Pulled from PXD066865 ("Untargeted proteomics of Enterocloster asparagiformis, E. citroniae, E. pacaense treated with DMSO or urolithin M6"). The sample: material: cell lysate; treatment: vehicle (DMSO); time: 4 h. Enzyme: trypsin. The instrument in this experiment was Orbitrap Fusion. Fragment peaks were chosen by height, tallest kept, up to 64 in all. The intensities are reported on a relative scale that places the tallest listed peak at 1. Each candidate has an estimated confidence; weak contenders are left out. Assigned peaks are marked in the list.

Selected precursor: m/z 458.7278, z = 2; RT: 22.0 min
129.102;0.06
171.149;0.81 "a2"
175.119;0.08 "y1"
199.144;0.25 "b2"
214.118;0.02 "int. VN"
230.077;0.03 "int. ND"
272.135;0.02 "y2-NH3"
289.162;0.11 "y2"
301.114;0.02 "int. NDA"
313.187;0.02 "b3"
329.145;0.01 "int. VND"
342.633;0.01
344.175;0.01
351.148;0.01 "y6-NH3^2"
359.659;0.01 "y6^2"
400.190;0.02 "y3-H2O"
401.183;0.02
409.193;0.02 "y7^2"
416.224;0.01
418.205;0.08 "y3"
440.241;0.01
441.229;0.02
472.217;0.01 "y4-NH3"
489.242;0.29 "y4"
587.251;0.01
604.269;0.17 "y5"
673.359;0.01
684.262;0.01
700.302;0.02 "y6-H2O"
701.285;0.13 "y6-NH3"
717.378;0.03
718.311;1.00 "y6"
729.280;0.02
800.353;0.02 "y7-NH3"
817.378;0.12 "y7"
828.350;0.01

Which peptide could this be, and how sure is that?
VVNDAENR
Confidence: secure, 99%
Not ruled out: none

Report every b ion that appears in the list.
b2 and b3.

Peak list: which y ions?
y1, y2, y3, y4, y5, y6 and y7.

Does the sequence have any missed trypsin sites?
Zero.